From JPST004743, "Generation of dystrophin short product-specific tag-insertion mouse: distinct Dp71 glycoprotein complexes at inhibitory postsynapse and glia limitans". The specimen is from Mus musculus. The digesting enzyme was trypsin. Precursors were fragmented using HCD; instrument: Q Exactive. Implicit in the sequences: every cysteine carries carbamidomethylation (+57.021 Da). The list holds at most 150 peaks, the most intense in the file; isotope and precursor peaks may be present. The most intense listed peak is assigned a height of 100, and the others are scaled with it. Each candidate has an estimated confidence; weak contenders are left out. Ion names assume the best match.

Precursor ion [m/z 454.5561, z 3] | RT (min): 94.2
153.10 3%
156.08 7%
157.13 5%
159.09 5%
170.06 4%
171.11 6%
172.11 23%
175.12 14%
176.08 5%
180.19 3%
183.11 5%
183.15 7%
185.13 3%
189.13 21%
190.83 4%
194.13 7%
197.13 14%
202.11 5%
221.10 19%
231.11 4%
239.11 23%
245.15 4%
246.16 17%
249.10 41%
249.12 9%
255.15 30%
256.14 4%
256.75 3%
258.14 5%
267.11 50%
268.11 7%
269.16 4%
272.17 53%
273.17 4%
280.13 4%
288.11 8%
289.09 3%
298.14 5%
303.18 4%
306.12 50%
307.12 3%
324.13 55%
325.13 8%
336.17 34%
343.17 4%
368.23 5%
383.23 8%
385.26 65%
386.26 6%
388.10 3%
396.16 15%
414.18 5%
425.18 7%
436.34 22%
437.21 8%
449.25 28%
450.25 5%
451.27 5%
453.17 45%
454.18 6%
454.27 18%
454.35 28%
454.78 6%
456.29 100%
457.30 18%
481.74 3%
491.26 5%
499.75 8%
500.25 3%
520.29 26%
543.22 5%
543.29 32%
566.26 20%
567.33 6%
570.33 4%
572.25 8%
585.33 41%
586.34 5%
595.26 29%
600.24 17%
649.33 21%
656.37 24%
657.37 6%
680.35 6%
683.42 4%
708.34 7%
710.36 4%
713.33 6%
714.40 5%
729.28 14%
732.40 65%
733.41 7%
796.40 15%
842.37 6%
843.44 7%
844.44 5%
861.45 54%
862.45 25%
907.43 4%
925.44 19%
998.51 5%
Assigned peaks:
ion	m/z
y1 +R(me)	189.13
y2 +M(ox)	336.17
y3 +L	449.25
y4 +A	520.29
y5 +E	649.33
y6 +F	796.40
y7 +E	925.44
b2 +LG	171.11
b4 +EH	437.21
b5 +E	566.26
b6 +F	713.33
b7 +E	842.37
y1-NH3	172.11
y2-CH4SO	272.17
y3-CH4SO	385.26
y4-CH4SO	456.29
y5-CH4SO	585.33
y6-CH4SO	732.40
y7-CH4SO	861.45
y7-H2O	907.43
y8-CH4SO	998.51
b2-H2O	153.10
y2-CH4SO isotope	273.17
y3-CH4SO isotope	386.26
y3 isotope	450.25
y4-CH4SO isotope	457.30
y5-CH4SO isotope	586.34
y6-CH4SO isotope	733.41
y7-CH4SO isotope	862.45
Possible identities: {"LGEHEFEALM(ox)R(me)": 0.90}
Matched intensity: 46%
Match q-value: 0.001
From protein: Beta-adducin (Add2, Q9QYB8)
Organism: Mus musculus
Measured neutral mass: 1360.646 Da
Order not fixed by the main ion series: L1-G2, E3-H4